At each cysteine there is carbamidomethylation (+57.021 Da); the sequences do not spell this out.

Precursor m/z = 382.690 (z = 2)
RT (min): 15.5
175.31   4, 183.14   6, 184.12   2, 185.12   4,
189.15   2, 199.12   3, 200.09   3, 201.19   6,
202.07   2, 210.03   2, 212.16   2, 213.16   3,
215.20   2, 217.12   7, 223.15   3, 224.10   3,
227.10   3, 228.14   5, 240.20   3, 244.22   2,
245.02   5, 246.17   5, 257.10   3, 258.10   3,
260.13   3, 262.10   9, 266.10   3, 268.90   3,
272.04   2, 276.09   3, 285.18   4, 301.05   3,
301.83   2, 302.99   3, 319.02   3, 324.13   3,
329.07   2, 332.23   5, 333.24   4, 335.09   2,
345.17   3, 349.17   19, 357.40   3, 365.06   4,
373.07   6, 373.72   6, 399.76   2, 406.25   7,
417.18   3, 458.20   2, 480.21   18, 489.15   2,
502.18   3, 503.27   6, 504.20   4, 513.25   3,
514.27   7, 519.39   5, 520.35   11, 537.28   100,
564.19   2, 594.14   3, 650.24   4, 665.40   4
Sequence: GGLGMSSR [99%]
Elemental formula: C29H53N11O11S | Matched intensity: 47% | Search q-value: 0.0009 | Species: Mus musculus
Peaks accounted for: 262.10: y2, 349.17: y3, 480.21: y4, 537.28: y5, 228.14: b3, 285.18: b4, 503.27: b6, 520.35: y5-NH3

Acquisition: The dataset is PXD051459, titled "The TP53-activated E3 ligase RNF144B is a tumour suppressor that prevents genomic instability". Organism(s): Mus musculus. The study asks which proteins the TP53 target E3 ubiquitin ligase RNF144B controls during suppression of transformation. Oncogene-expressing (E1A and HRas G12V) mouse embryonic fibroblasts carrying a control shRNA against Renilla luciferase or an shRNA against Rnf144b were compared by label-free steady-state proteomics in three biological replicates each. The sample: material: oncogene-expressing (E1A, HRas G12V) mouse embryonic fibroblasts; genotype: Rnf144b knockdown (shRNA); medium: DMEM with 10% FBS. Peptides were generated by digestion with trypsin. Acquisition: HCD on Orbitrap Eclipse. Fragment tolerance: 0.5 m/z.